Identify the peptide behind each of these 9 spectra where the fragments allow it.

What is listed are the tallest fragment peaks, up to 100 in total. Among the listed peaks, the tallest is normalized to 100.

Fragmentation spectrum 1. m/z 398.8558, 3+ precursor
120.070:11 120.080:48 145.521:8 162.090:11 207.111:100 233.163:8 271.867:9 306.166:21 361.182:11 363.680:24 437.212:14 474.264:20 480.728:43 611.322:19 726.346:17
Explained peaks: 361.182 y2+ +E(+57.02)R | 474.264 y3+ +L | 611.322 y4+ +H | 306.166 y4++ | 726.346 y5+ +D | 363.680 y5++ | 437.212 y6++ +F | 480.728 y7++ +S | 207.111 a2+ | 120.080 imm. F
First choice: SFSFDHLE(+57.02)R - 75%

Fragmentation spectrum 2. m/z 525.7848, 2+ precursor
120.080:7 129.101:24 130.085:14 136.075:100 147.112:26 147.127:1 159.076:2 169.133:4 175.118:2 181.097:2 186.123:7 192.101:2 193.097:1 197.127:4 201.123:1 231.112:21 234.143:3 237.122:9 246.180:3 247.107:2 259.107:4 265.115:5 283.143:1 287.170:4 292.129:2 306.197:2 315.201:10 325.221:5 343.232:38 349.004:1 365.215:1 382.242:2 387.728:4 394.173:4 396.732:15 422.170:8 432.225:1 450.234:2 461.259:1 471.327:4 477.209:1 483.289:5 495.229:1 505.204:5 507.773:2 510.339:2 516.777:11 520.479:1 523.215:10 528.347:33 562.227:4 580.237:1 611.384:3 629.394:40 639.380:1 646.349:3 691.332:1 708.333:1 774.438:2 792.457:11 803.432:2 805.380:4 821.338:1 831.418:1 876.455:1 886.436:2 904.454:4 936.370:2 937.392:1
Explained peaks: 147.112 y1+ +K | 246.180 y2+ +V | 343.232 y3+ +P | 471.327 y4+ +K | 528.347 y5+ +G | 629.394 y6+ +T | 315.201 y6++ | 792.457 y7+ +Y | 396.732 y7++ | 259.107 b2+ +(-18.01)-EF | 422.170 b3+ +Y | 523.215 b4+ +T | 580.237 b5+ +G | 708.333 b6+ +K | 805.380 b7+ +P | 904.454 b8+ +V | 129.101 y1-H2O+ | 130.085 y1-NH3+ | 325.221 y3-H2O+ | 611.384 y6-H2O+ | 306.197 y6-H2O++ | 387.728 y7-H2O++ | 461.259 y8-H2O++ | 505.204 b4-H2O+ | 562.227 b5-H2O+ | 886.436 b8-H2O+ | 231.112 a2+ | 394.173 a3+ | 876.455 a8+ | 516.777 p-H2O++ | 159.076 internal TG | 169.133 internal PV-CO | 186.123 internal GK | 197.127 internal PV | 237.122 internal YT-CO | 247.107 internal YT-H2O | 265.115 internal YT | 287.170 internal TGK | 382.242 internal GKPV | 450.234 internal YTGK | 120.080 imm. F | 136.075 imm. Y
First choice: (-18.01)-EFYTGKPVK - 70%

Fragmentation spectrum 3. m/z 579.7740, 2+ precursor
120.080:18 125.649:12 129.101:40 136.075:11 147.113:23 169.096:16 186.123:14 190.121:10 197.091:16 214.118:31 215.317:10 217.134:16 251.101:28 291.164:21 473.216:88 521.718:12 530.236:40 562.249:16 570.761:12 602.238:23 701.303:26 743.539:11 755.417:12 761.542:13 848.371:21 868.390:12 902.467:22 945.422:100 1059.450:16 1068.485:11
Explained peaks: 147.113 y1+ +K | 291.164 y3+ +SG | 602.238 y6+ +SSD(+21.98) | 701.303 y7+ +V | 848.371 y8+ +F | 945.422 y9+ +P | 473.216 y9++ | 530.236 y10++ +N | 214.118 b2+ +VN | 129.101 y1-H2O+ | 521.718 y10-NH3++ | 197.091 b2-NH3+ | 186.123 a2+ | 570.761 p-H2O++ | 120.080 imm. F
First choice: VNPFVSSDSGK with a sodium ion in place of a proton (+21.982 Da); the site is not settled - 90%

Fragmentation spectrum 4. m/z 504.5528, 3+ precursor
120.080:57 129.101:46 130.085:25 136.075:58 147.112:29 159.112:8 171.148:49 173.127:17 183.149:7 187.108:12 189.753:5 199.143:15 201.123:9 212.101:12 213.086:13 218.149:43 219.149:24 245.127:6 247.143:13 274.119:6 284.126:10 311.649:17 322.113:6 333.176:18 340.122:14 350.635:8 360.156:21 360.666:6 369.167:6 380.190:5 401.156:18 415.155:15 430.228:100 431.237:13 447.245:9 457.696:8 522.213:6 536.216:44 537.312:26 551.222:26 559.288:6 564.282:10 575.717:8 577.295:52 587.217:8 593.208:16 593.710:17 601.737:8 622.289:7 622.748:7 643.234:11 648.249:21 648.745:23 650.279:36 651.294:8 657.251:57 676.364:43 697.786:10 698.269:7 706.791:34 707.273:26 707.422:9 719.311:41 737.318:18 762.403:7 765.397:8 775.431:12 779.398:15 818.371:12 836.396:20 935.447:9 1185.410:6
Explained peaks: 147.112 y1+ +K | 575.717 y9++ | 657.251 y10++ +Y | 706.791 y11++ +V | 199.143 b2+ +VV | 129.101 y1-H2O+ | 130.085 y1-NH3+ | 648.249 y10-H2O++ | 697.786 y11-H2O++ | 698.269 y11-NH3++ | 171.148 a2+ | 136.075 imm. Y | 648.745 y10-H2O++ 13C
First choice: VVYGENEIEMYK plus a calcium ion in place of two protons (+37.947 Da), site not determined - 40%

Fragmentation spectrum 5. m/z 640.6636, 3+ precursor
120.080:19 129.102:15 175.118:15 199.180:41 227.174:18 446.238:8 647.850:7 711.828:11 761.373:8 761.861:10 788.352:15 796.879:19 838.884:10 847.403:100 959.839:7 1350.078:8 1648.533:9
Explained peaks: 175.118 y1+ +R | 446.238 y4+ +VGD | 711.828 y13++ | 761.373 y14++ +V | 796.879 y15++ +A | 847.403 y16++ +T | 227.174 b2+ +LI | 838.884 y16-NH3++ | 199.180 a2+
First choice: LITAVAEQVNNDAIVGDR, carrying a sodium ion in place of a proton (+21.982 Da) at an undetermined site - 40%

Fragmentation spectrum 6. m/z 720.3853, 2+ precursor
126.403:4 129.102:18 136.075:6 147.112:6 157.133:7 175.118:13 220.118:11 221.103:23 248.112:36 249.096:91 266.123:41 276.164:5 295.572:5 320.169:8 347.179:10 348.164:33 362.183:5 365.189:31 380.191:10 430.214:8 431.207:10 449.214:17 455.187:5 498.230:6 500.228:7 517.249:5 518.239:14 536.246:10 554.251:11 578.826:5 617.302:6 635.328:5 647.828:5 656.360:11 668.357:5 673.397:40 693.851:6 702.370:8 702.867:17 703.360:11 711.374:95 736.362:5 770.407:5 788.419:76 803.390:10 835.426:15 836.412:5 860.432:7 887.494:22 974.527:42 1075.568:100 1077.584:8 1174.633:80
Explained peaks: 175.118 y1+ +R | 276.164 y2+ +T | 673.397 y6+ | 788.419 y7+ +N(+0.98) | 887.494 y8+ +V | 974.527 y9+ +S | 1075.568 y10+ +T | 1174.633 y11+ +V | 656.360 y12++ +H | 266.123 b2+ +QH | 365.189 b3+ +V | 770.407 y7-H2O+ | 578.826 y11-H2O++ | 647.828 y12-NH3++ | 248.112 b2-H2O+ | 249.096 b2-NH3+ | 347.179 b3-H2O+ | 348.164 b3-NH3+ | 449.214 b4-NH3+ | 536.246 b5-NH3+ | 517.249 b10-H2O++ | 711.374 p-H2O++
First choice: QHVTSVN(+0.98)GNLLTR - 99%
PTMs: deamidation on N7
Chemical formula: C60H102N20O21
Precursor error: +2.2 ppm
Matched intensity: 74%
Backbone bonds with an ion: 9 of 12
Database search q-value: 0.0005

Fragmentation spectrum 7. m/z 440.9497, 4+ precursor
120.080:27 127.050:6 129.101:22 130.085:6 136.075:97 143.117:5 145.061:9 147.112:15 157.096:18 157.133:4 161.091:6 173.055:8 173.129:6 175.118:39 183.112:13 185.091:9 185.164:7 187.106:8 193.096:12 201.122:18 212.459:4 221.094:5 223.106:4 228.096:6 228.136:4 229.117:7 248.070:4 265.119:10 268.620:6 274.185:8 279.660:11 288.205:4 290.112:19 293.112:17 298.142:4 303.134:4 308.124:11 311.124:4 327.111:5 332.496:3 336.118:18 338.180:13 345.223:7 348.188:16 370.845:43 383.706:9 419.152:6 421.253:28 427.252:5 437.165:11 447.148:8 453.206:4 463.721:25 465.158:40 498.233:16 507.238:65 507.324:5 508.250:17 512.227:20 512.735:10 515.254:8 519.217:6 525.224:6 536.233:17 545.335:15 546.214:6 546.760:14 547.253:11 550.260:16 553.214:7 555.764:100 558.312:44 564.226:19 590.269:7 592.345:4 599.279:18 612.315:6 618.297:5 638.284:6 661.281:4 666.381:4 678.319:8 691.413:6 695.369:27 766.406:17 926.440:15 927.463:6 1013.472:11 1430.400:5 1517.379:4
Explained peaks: 175.118 y1+ +R | 274.185 y2+ +V | 421.253 y3+ +F | 558.312 y4+ +H | 279.660 y4++ | 695.369 y5+ +H | 348.188 y5++ | 766.406 y6+ +A | 383.706 y6++ | 926.440 y7+ +C(+57.02) | 463.721 y7++ | 1013.472 y8+ +S | 507.238 y8++ | 555.764 y9++ +P | 370.845 y9+++ | 599.279 y10++ +S | 173.055 b2+ +N(+0.98)G | 336.118 b3+ +Y | 465.158 b4+ +E | 564.226 b5+ +V | 498.233 y8-H2O++ | 546.760 y9-H2O++ | 547.253 y9-NH3++ | 590.269 y10-H2O++ | 447.148 b4-H2O+ | 546.214 b5-H2O+ | 145.061 a2+ | 308.124 a3+ | 437.165 a4+ | 536.233 a5+ | 157.096 internal SP-CO | 185.091 internal SP | 187.106 internal VS | 201.122 internal EV-CO | 229.117 internal EV | 248.070 internal SC(+57.02) | 293.112 internal YE | 553.214 internal PSC(+57.02)AH | 120.080 imm. F | 136.075 imm. Y
First choice: N(+0.98)GYEVSPSC(+57.02)AHHFVR - 98%
PTMs: deamidation on N1 and carbamidomethylation on C9
Chemical formula: C76H109N23O24S
Precursor error: -2.2 ppm
Matched intensity: 70%
Backbone bonds with an ion: 13 of 14
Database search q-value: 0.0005

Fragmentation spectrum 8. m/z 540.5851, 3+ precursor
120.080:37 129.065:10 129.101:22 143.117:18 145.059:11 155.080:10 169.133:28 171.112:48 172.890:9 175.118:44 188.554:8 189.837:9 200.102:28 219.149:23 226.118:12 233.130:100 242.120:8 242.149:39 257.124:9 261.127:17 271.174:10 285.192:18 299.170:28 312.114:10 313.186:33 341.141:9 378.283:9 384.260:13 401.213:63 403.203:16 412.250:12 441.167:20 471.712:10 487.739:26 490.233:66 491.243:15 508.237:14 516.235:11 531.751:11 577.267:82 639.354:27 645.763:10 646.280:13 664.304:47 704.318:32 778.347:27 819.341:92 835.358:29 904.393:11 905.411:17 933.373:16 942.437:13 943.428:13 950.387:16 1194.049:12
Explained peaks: 175.118 y1+ +R | 403.203 y3+ +NN | 490.233 y4+ +S | 577.267 y5+ +S | 664.304 y6+ +S | 778.347 y7+ +N | 835.358 y8+ +G | 950.387 y9+ +N(+0.98) | 171.112 b2+ +IG | 242.149 b3+ +A | 313.186 b4+ +A | 412.250 b5+ +V | 646.280 y6-H2O+ | 933.373 y9-NH3+ | 645.763 y13-NH3++ | 143.117 a2+ | 285.192 a4+ | 384.260 a5+ | 200.102 internal GAA | 299.170 internal GAAV
First choice: IGAAVGSNN(+0.98)GNSSSNNR - 90%
PTMs: deamidation on N9
Chemical formula: C61H102N24O28
Precursor error: +2.4 ppm
Matched intensity: 45%
Backbone bonds with an ion: 12 of 16

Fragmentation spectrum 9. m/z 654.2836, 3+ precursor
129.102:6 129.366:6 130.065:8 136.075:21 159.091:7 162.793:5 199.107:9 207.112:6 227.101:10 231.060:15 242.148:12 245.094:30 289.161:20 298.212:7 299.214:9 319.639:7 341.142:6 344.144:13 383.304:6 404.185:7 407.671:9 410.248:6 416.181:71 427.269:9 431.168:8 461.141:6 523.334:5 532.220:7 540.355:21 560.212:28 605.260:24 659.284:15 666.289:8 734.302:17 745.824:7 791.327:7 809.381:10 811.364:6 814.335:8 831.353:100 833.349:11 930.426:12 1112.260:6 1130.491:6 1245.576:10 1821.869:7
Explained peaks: 289.161 y3+ +GGR | 404.185 y4+ +N(+0.98) | 605.260 y6+ +NS | 734.302 y7+ +E | 831.353 y8+ +P | 416.181 y8++ | 930.426 y9+ +V | 231.060 b2+ +DD | 344.144 b3+ +I | 1130.491 b9+ | 814.335 y8-NH3+ | 407.671 y8-NH3++ | 199.107 internal PE-CO | 227.101 internal PE | 242.148 internal IQ | 245.094 internal PM(+15.99) | 341.142 internal PEN | 560.212 internal PM(+15.99)WE | 659.284 internal PM(+15.99)WEV | 159.091 imm. W
First choice: DDIQPM(+15.99)WEVPENSN(+0.98)GGR - 75%; or DDIQPMW(+15.99)EVPENSN(+0.98)GGR - 20%; or DDIQP(+15.99)MWEVPENSN(+0.98)GGR - 5%

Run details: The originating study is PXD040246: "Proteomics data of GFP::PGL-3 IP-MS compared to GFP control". Material from Caenorhabditis elegans was analysed. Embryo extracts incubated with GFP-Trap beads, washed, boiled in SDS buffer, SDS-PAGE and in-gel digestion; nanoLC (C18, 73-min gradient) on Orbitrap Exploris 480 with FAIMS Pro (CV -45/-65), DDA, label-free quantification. Sample details: material: embryos; treatment: heat stress (26 °C); extract: GFP-Trap immunoprecipitation. Digestion of the proteins employed trypsin. MS2 spectra: HCD, acquired on Orbitrap Exploris 480.